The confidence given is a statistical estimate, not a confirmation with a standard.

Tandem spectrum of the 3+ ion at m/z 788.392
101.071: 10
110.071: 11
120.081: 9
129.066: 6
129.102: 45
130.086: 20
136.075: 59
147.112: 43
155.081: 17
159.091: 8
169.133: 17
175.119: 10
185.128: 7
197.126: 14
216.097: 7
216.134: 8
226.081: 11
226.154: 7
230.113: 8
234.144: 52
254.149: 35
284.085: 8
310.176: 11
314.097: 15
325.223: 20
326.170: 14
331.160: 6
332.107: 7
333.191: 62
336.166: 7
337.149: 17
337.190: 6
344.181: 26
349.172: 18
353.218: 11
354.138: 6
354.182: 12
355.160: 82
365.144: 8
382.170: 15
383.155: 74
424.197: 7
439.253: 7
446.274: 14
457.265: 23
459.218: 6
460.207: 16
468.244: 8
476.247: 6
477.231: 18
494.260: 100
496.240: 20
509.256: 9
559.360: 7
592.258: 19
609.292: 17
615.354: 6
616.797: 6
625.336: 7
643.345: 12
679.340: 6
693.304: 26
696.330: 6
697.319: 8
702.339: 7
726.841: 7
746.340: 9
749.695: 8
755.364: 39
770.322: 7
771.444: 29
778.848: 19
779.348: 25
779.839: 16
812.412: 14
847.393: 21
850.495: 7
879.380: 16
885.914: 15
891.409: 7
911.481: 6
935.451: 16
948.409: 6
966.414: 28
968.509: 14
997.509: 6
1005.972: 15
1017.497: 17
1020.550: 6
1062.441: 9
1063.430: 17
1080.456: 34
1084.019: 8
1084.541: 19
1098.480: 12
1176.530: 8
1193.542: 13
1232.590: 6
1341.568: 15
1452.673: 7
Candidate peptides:
* VPGVTQTEVGYSQGITHDPSYK (99%)
Chemical formula: C104H159N27O36
Matched intensity: 40%
Cleavages seen: 15 of 21
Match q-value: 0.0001
Stretches of unproven order: T5-E8, S12-Q13, G14-I15, P19-S20
Peak annotations:
- 147.112: y1
- 310.176: y2
- 494.260: y4
- 609.292: y5
- 746.340: y6
- 847.393: y7
- 424.197: y7 2+
- 1017.497: y9
- 509.256: y9 2+
- 1232.590: y11
- 616.797: y11 2+
- 1452.673: y13
- 726.841: y13 2+
- 1005.972: y18 2+
- 1084.019: y20 2+
- 755.364: y21 3+
- 197.126: b2
- 254.149: b3
- 353.218: b4
- 812.412: b8
- 911.481: b9
- 968.509: b10
- 935.451: b18 2+
- 129.102: y1-H2O
- 130.086: y1-NH3
- 476.247: y4-H2O
- 477.231: y4-NH3
- 592.258: y5-NH3
- 169.133: a2
- 226.154: a3
- 325.223: a4
- 331.160: internal TQT
- 354.138: internal THD
- 101.071: imm Q
- 110.071: imm H
- 136.075: imm Y

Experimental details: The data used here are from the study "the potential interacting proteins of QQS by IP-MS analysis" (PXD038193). The sample comes from Arabidopsis thaliana. The study looks for proteins that interact with QQS in Arabidopsis anthers at flower stages 12-15. Anthers from plants overexpressing tagged QQS (35S:QQS-Flag or 35S:QQS-GFP) and from wild type were immunoprecipitated with anti-FLAG or anti-GFP and analysed by MS. Wild type serves as the background control for each tag. Protein cleavage by trypsin. Fragmentation: HCD; instrument: LTQ.